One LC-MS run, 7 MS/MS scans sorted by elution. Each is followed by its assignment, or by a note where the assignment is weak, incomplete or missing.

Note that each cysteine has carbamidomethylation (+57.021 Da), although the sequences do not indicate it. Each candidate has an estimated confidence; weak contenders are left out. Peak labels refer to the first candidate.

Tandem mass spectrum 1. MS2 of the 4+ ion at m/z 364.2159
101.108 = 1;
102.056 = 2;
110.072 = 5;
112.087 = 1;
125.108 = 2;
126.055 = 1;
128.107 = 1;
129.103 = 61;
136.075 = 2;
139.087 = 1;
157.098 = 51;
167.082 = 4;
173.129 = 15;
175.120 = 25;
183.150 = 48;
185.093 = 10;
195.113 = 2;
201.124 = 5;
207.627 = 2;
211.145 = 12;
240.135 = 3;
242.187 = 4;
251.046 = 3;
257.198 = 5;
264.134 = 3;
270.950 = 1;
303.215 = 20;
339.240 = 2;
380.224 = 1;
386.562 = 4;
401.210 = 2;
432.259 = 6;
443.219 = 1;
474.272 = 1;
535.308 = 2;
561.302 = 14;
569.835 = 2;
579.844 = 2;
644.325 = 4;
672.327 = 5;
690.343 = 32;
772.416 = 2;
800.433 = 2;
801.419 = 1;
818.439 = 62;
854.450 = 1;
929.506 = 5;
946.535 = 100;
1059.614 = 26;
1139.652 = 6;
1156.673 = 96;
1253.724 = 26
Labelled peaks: y1 +R 175.120 | y10 1156.673 | y11 +P 1253.724 | b2 +TV 201.124 | y10-NH3 1139.652 | y10-H2O++ 569.835 | a2 173.129 | immonium R-NH3 112.087
Suggested sequence: TVPLIISLVNDNR
Estimated confidence: speculative
Other possibilities: nothing close

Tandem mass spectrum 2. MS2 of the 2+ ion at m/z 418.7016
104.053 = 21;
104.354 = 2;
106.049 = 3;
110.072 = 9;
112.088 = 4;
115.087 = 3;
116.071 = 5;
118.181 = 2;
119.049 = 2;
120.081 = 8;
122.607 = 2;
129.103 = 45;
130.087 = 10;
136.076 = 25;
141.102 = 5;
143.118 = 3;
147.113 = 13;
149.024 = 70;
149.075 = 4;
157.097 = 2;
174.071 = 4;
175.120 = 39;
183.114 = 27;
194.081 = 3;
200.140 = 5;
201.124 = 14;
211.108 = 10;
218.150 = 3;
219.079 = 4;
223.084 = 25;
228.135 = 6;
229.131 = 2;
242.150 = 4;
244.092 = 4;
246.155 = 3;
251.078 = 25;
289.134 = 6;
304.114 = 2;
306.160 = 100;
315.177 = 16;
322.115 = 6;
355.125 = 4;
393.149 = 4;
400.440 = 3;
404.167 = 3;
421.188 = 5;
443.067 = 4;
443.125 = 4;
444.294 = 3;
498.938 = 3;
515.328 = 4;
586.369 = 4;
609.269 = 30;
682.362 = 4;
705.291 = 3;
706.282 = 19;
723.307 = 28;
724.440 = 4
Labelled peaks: y1 +R 175.120 | y2 +M 306.160 | y3 +D 421.188 | y5 +ST 609.269 | y6 +N 723.307 | b2 +LN 228.135 | y2-NH3 289.134 | y6-NH3 706.282 | b2-NH3 211.108 | a2 200.140 | STD internal 304.114 | immonium M 104.053 | immonium R-NH3 112.088
Suggested sequence: LNSTDMR
Estimated confidence: firm
Other possibilities: nothing close
Modifications: none
Molecular formula: C32H57N11O13S
Calculated mass: 835.3858 Da

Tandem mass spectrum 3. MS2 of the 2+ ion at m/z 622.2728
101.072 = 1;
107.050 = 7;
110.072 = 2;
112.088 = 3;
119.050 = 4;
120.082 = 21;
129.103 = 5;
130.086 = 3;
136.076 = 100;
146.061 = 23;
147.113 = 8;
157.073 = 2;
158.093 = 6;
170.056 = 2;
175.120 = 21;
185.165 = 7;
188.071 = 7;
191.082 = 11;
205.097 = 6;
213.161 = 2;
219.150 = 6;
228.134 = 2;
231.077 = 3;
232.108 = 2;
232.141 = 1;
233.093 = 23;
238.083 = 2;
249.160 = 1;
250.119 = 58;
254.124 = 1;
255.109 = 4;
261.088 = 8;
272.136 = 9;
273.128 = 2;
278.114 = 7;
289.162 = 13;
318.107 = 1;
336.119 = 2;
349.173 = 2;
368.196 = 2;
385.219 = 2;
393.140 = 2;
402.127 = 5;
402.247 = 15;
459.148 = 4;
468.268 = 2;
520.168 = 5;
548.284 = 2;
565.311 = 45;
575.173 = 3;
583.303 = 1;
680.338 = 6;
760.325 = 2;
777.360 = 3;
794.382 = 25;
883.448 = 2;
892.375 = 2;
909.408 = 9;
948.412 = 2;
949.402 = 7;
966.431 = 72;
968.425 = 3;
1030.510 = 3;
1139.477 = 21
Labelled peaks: y1 +R 175.120 | y2 +N 289.162 | y3 +L 402.247 | y4 +Y 565.311 | y5 +D 680.338 | y6 +N 794.382 | y7 +D 909.408 | y8 +G 966.431 | b2 +NY 278.114 | y1-NH3 158.093 | y2-NH3 272.136 | y3-NH3 385.219 | y4-NH3 548.284 | y6-NH3 777.360 | y7-NH3 892.375 | y8-H2O 948.412 | y8-NH3 949.402 | b2-NH3 261.088 | b3-NH3 318.107 | a2 250.119 | LN internal 228.134 | YGD internal 336.119 | NDY internal 393.140 | GDND internal 402.127 | immonium R-NH3 112.088 | immonium Y 136.076
Suggested sequence: NYGDNDYLNR
Estimated confidence: firm
Other possibilities: nothing close
Modifications: none
Molecular formula: C52H74N16O20
Calculated mass: 1242.5265 Da

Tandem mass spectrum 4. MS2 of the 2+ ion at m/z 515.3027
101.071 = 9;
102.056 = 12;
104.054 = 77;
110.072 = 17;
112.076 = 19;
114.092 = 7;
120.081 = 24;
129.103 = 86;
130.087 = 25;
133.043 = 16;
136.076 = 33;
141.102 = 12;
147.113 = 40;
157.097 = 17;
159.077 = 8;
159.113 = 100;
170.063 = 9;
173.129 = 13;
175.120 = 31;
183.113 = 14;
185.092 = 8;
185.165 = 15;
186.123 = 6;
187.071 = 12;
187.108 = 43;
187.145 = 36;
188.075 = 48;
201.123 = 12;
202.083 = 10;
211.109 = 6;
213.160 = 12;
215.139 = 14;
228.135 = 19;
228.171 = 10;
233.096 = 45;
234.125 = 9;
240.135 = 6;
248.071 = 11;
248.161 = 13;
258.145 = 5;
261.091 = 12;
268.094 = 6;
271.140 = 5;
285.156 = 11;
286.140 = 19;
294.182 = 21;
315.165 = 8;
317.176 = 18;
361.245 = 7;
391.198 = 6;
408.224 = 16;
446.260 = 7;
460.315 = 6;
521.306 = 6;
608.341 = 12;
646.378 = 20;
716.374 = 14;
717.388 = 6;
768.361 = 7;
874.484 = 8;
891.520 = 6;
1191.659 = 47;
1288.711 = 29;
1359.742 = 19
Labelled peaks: y1 +K 147.113 | y2 +T 248.161 | y3 +L 361.245 | y4 +V 460.315 | y6 +GE 646.378 | b2 +IN 228.135 | b3 +G 285.156 | y1-H2O 129.103 | y1-NH3 130.087 | b2-NH3 211.109 | immonium E 102.056
Suggested sequence: INGVGEVLTK
Estimated confidence: good
Other possibilities: nothing close
Modifications: none
Molecular formula: C45H80N12O15
Calculated mass: 1028.5866 Da
Likely also present: SVAPSNVGAGYVLRR (3+), giving y1 175.120 | b2 187.108 | b3 258.145 | y8 891.520 | y11 1191.659 | y12 1288.711

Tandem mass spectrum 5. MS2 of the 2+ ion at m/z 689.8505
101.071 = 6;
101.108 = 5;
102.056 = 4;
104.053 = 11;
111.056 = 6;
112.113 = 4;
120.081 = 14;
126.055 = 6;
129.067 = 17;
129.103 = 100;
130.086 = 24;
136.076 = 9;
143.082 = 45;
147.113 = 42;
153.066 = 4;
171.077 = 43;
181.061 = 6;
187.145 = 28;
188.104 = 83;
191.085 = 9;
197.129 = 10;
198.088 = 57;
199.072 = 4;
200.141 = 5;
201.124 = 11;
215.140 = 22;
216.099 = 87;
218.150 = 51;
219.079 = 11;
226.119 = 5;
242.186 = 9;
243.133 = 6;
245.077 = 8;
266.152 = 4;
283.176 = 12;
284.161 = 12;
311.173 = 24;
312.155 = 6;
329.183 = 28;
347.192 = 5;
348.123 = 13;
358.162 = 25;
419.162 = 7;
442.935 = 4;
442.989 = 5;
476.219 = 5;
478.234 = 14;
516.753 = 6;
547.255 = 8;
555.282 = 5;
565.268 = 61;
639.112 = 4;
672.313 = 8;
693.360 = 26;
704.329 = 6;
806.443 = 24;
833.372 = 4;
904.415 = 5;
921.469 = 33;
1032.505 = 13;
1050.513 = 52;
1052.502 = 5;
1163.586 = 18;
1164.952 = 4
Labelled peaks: y1 +K 147.113 | y2 +A 218.150 | y3 +E 347.192 | y4 +M 478.234 | y5 +S 565.268 | y6 +K 693.360 | y7 +L 806.443 | y8 +D 921.469 | y9 +E 1050.513 | y10 +I 1163.586 | b2 +NT 216.099 | b3 +I 329.183 | b9 1032.505 | b9++ 516.753 | y1-H2O 129.103 | y1-NH3 130.086 | y2-H2O 200.141 | y2-NH3 201.124 | y5-H2O 547.255 | b2-H2O 198.088 | b2-NH3 199.072 | b3-H2O 311.173 | b3-NH3 312.155 | a2 188.104 | TI-CO internal 187.145 | SM-CO internal 191.085 | TI-H2O internal 197.129 | TI internal 215.140 | SM internal 219.079 | LK internal 242.186 | IE internal 243.133 | ED internal 245.077 | SME internal 348.123 | IED internal 358.162 | SMEA internal 419.162 | KSME internal 476.219 | immonium K 101.108 | immonium E 102.056 | immonium M 104.053
Suggested sequence: NTIEDLKSMEAK
Estimated confidence: firm
Other possibilities: nothing close
Modifications: none
Molecular formula: C57H99N15O22S
Calculated mass: 1377.6810 Da

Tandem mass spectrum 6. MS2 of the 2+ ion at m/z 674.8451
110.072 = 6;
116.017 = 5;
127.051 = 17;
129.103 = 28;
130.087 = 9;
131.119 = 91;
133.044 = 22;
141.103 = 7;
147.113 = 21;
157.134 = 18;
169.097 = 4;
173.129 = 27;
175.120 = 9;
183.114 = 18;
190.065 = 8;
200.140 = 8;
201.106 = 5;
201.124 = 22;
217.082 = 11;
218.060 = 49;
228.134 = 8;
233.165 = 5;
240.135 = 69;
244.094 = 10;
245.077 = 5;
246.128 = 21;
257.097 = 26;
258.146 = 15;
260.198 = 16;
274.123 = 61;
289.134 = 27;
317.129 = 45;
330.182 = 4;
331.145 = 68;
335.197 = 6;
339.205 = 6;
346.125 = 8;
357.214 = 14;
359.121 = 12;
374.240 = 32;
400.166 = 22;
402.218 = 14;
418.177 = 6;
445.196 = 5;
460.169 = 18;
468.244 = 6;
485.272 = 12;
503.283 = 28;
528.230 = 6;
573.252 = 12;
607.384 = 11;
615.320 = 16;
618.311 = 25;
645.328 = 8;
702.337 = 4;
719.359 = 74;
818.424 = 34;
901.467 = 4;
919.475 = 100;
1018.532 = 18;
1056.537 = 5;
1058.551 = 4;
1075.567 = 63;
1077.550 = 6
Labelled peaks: y1 +K 147.113 | y2 +L 260.198 | y3 +N 374.240 | y4 +E 503.283 | y5 +D 618.311 | y6 +T 719.359 | y7 +V 818.424 | y8 +T 919.475 | y10 +GV 1075.567 | b2 +IC 274.123 | b3 +G 331.145 | y1-H2O 129.103 | y1-NH3 130.087 | y3-NH3 357.214 | y4-H2O 485.272 | y6-NH3 702.337 | y8-H2O 901.467 | a2 246.128 | VT-CO internal 173.129 | VT-H2O internal 183.114 | CG-CO internal 190.065 | NL-CO internal 200.140 | VT internal 201.124 | TD internal 217.082 | CG internal 218.060 | NL internal 228.134 | GVT-H2O internal 240.135 | EN internal 244.094 | DE internal 245.077 | GVT internal 258.146 | CGV internal 317.129 | TDE internal 346.125 | DEN internal 359.121 | CGVT internal 418.177 | VTDE internal 445.196 | TDEN internal 460.169 | immonium C(cam) 133.044
Suggested sequence: ICGVTVTDENLK
Estimated confidence: firm
Other possibilities: nothing close
Modifications: only the fixed ones
Molecular formula: C56H97N15O21S
Calculated mass: 1347.6704 Da

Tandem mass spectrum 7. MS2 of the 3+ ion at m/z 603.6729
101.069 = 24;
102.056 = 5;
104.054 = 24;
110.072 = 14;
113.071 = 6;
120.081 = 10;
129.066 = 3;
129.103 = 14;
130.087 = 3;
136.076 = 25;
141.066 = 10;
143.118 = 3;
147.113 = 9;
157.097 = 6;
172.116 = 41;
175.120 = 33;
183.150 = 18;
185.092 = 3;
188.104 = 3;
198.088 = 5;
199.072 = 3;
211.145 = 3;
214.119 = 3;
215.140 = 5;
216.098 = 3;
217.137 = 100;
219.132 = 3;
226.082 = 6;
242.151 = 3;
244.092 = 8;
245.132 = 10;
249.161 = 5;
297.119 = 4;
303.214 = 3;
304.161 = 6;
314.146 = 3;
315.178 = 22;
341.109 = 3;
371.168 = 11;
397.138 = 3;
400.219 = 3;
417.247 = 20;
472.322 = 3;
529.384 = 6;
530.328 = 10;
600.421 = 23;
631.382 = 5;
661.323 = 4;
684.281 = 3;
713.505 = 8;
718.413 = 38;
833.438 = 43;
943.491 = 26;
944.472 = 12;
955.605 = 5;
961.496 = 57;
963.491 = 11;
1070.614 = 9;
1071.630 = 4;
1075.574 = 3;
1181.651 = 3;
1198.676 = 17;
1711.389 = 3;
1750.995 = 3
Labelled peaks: y1 +K 147.113 | y2 +R 303.214 | y4 +LI 529.384 | y5 +A 600.421 | y6 +I 713.505 | y8 +NQ 955.605 | y9 +D 1070.614 | y10 +Q 1198.676 | b3 +NAQ 314.146 | y1-H2O 129.103 | y1-NH3 130.087 | y10-NH3 1181.651 | b3-NH3 297.119
Suggested sequence: NAQSPIQDNQIALIRK
Estimated confidence: good
Other possibilities: nothing close
Modifications: none
Molecular formula: C77H133N25O25
Calculated mass: 1807.9904 Da
Likely also present: MIQDSTILER (2+), giving y1 175.120 | b2 245.132 | y2 304.161 | y3 417.247 | y4 530.328 | y5 631.382 | y6 718.413 | y7 833.438 | y8 961.496

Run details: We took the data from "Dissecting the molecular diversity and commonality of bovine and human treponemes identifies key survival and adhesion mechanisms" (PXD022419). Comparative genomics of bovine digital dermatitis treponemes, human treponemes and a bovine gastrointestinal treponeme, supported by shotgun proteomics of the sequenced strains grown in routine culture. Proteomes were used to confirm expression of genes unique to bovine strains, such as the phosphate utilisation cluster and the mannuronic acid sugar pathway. The sample: material: cell pellet. For digestion, trypsin was used. The instrument was Q Exactive.